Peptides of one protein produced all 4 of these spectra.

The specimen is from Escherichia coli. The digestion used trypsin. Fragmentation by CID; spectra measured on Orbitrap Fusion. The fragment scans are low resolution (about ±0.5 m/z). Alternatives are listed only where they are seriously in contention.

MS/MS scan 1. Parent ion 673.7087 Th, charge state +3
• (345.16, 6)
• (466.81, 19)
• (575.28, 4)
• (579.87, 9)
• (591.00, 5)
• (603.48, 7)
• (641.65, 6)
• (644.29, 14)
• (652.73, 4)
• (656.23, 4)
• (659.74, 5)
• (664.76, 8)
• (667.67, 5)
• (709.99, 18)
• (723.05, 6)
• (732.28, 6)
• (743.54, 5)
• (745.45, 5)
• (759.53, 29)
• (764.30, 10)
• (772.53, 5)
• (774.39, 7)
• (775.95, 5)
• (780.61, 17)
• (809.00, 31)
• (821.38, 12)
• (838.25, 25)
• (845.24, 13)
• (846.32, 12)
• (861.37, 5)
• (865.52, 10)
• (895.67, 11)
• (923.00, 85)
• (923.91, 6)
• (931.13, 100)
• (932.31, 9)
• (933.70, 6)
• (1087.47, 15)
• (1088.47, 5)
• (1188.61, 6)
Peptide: (tmt)-DMVK(tmt)PEEMVVLDR
Estimated probability: 99%
Other contenders: n/a
Matched peaks:
m/z 345.16: b1+
m/z 466.81: b4++
m/z 575.28: b3+
m/z 579.87: b6++
m/z 644.29: b7++
m/z 667.67: p-H2O+++
m/z 709.99: b8++
m/z 723.05: y10++
m/z 732.28: y6+
m/z 759.53: b9++
m/z 772.53: y11++
m/z 809.00: b10++
m/z 838.25: y12++
m/z 861.37: y7+
m/z 865.52: b11++
m/z 923.00: b12++
m/z 1087.47: y9+
m/z 1088.47: y9+ isotope

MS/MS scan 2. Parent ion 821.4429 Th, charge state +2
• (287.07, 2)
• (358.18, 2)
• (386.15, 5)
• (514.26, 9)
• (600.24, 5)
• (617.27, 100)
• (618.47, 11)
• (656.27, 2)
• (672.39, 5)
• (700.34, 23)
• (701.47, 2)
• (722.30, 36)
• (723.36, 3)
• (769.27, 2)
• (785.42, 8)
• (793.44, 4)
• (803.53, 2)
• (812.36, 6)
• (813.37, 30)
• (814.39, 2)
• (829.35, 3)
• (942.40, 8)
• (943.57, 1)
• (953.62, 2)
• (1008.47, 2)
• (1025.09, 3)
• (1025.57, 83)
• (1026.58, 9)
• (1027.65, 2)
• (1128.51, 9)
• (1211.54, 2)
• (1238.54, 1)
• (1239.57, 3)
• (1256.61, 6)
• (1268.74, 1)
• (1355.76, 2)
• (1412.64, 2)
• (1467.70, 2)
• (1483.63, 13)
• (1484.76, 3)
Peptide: (tmt)-GVQWIPDWGQAR
Estimated probability: 99%
Other contenders: n/a
Matched peaks:
m/z 287.07: b1+
m/z 358.18: a2+
m/z 386.15: b2+
m/z 514.26: b3+
m/z 600.24: y5-NH3+
m/z 617.27: y5+
m/z 618.47: y5+ isotope
m/z 672.39: a4+
m/z 700.34: b4+
m/z 701.47: b4+ isotope
m/z 785.42: a5+
m/z 813.37: b5+
m/z 814.39: b5+ isotope
m/z 829.35: y7+
m/z 942.40: y8+
m/z 943.57: y8+ isotope
m/z 1008.47: b7-NH3+
m/z 1025.57: b7+
m/z 1026.58: b7+ isotope
m/z 1128.51: y9+
m/z 1211.54: b8+
m/z 1238.54: y10-H2O+
m/z 1239.57: y10-NH3+
m/z 1256.61: y10+
m/z 1467.70: b11+

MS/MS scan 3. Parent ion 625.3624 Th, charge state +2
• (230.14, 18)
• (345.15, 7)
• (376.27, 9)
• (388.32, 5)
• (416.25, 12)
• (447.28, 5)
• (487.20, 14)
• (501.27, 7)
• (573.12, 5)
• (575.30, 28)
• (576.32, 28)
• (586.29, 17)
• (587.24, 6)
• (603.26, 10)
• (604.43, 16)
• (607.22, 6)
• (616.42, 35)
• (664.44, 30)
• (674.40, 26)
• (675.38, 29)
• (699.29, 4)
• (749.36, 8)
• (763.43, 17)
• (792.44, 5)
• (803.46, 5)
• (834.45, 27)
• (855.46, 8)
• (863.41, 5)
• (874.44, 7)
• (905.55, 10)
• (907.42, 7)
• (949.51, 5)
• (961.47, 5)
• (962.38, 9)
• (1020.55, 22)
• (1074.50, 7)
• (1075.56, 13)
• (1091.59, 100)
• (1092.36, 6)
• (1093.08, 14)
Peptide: (tmt)-WAVGC(cam)AK(tmt)
Estimated probability: 99%
Other contenders: n/a
Matched peaks:
m/z 376.27: y1+
m/z 388.32: a1+
m/z 416.25: b1+
m/z 447.28: y2+
m/z 487.20: b2+
m/z 586.29: b3+
m/z 587.24: b3+ isotope
m/z 607.22: y3+
m/z 616.42: p-H2O++
m/z 664.44: y4+
m/z 763.43: y5+
m/z 803.46: b5+
m/z 834.45: y6+
m/z 874.44: b6+

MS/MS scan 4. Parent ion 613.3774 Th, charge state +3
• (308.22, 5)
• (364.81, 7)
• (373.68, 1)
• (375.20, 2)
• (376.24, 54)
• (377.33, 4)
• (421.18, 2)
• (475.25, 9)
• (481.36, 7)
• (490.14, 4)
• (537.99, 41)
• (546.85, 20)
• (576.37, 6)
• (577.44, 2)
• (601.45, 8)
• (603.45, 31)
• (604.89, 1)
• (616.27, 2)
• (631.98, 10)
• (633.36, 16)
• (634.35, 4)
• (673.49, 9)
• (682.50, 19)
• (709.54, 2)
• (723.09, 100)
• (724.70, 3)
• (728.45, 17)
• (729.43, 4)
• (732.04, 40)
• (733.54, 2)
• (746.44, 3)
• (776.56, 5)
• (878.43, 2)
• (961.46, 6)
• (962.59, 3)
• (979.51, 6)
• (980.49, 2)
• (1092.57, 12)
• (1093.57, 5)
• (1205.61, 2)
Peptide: (tmt)-IGVTDYTILGTVK(tmt)
Estimated probability: 99%
Other contenders: n/a
Matched peaks:
m/z 376.24: y1+
m/z 377.33: y1+ isotope
m/z 475.25: y2+
m/z 490.14: b7++
m/z 537.99: b8-H2O++
m/z 546.85: b8++
m/z 576.37: y3+
m/z 577.44: y3+ isotope
m/z 603.45: b9++
m/z 616.27: y4-NH3+
m/z 631.98: b10++
m/z 633.36: y4+
m/z 634.35: y4+ isotope
m/z 673.49: b11-H2O++
m/z 682.50: b11++
m/z 723.09: b12-H2O++
m/z 728.45: y5-H2O+
m/z 732.04: b12++
m/z 746.44: y5+
m/z 878.43: b6+
m/z 961.46: b7-H2O+
m/z 962.59: b7-H2O+ isotope
m/z 979.51: b7+
m/z 980.49: b7+ isotope
m/z 1092.57: b8+
m/z 1093.57: b8+ isotope
m/z 1205.61: b9+

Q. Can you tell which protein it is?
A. Isoleucine--tRNA ligase (ileS, Q8XA49).

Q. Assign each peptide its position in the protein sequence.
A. IGVTDYTILGTVK (285-297), GVQWIPDWGQAR (440-451), DMVKPEEMVVLDR (674-686), WAVGCAK (687-693).

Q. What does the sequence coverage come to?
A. Coverage by residue: 45 of 938 (5%).